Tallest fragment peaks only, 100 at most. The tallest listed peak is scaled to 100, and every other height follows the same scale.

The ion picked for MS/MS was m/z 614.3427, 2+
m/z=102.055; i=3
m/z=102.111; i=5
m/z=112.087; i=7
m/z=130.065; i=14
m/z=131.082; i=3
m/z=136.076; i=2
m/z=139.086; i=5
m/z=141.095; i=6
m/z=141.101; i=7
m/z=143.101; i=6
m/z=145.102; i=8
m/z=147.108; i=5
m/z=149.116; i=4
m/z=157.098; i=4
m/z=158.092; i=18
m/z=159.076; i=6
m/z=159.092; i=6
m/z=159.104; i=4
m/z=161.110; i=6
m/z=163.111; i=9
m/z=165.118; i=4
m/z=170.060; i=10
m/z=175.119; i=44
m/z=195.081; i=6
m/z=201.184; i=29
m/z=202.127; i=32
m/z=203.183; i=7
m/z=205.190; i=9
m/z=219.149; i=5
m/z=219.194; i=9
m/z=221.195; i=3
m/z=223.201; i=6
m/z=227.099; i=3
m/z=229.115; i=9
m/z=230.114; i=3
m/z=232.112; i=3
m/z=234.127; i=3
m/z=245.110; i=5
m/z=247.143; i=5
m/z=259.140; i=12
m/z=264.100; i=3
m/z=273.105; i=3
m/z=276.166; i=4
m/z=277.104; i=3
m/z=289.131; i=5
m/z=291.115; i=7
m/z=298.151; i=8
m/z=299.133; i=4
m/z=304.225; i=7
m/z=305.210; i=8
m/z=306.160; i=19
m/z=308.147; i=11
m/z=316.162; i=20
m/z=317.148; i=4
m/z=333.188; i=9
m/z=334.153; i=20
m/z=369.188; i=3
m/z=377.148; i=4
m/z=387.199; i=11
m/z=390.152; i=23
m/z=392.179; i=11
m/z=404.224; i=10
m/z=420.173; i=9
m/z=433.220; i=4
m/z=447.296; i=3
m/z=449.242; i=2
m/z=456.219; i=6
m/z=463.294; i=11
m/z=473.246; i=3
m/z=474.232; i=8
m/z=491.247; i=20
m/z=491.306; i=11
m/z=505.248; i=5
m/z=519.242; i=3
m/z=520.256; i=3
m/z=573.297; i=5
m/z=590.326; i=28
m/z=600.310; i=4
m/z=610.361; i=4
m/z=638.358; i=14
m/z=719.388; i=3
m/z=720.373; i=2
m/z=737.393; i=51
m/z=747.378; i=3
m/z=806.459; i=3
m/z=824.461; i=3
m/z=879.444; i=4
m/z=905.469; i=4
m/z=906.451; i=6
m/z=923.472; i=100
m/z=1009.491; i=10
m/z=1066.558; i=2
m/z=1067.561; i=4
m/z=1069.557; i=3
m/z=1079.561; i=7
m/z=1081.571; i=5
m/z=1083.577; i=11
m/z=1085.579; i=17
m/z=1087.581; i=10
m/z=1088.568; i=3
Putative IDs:
1. [iTRAQ8plex]-WFVSAGTR	almost certain, 99%
PTMs: an iTRAQ 8-plex tag on the N-terminus; Molecular formula: C50[13C]7H86N15[15N]O14; Share of listed intensity explained: 31%; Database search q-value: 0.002; Protein: Transketolase (PTTT1_LOCUS46362, A0A8J9SVE5); Position in protein: 303-310; Species: Phaeodactylum tricornutum; Measured neutral mass: 1226.671 Da
Identified fragments: y1 175.119; y2 276.166; y3 333.188; y4 404.224; y6 590.326; y7 737.393; b2 638.358; b4 824.461; y1-NH3 158.092; y2-NH3 259.140; y3-NH3 316.162; y4-NH3 387.199; y5-H2O 473.246; y5-NH3 474.232; y6-NH3 573.297; y7-H2O 719.388; y7-NH3 720.373; a1 463.294; a2 610.361; AGT internal 230.114; SAGT internal 317.148; R-NH3 immonium 112.087; W immonium 159.092; intact tag 305.210

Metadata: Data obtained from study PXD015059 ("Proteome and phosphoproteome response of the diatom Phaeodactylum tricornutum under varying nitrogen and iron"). This one is from Phaeodactylum tricornutum. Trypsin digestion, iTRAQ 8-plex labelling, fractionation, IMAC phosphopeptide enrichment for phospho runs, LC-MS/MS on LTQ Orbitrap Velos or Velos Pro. The sample: material: cells. Proteins were proteolysed with trypsin. What were the spectra measured on? LTQ Orbitrap Velos.